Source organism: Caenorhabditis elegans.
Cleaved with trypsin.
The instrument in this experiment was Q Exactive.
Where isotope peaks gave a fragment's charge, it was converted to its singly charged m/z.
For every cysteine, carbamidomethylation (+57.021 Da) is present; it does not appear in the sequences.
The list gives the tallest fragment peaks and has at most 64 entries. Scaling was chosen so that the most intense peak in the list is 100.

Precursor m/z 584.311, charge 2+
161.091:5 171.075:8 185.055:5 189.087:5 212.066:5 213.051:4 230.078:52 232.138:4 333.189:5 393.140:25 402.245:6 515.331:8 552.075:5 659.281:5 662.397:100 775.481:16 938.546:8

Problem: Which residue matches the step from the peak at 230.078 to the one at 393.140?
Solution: Gap of 163.062 observed, consistent with residue mass 163.063 for tyrosine (Y).

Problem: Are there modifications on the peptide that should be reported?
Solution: The answer is no.

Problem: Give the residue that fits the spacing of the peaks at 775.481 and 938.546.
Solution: The match is tyrosine (Y): gap 163.065, residue mass 163.063.

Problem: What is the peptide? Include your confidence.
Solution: DNYIFLAVGR (prob. 0.99)

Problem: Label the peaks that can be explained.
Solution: 212.066 -> b2-18, 213.051 -> b2-17, 230.078 -> b2, 232.138 -> y2, 393.140 -> b3, 402.245 -> y4, 515.331 -> y5, 662.397 -> y6, 775.481 -> y7, 938.546 -> y8